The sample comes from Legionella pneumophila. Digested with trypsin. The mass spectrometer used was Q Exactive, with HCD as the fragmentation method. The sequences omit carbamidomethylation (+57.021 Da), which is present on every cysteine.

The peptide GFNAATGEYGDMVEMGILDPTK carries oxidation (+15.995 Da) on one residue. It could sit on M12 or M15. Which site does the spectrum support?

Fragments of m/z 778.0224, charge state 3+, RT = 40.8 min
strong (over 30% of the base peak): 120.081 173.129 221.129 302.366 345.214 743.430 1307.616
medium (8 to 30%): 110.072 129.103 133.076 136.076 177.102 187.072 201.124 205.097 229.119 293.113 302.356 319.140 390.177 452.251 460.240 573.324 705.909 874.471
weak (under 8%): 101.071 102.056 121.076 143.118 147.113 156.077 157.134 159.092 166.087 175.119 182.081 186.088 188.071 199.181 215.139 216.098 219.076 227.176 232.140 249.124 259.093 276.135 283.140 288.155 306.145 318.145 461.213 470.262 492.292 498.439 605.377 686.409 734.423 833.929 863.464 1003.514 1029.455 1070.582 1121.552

M12 carries the modification: GFNAATGEYGDM(ox)VEMGILDPTK. Looking at y8 at 874.471 and y9 at 1003.514, the match is with M12, not with M15.

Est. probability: 99%
Peak assignments: 345.214 is y3, 120.081 is imm F, 743.430 is y7, 874.471 is y8, 460.240 is y4, 136.076 is imm Y, 177.102 is a2, 205.097 is b2, 129.103 is y1-H2O, 573.324 is y5, 319.140 is b3, 390.177 is b4, 686.409 is y6, 1003.514 is y9, 147.113 is y1, 461.213 is b5, 102.056 is imm E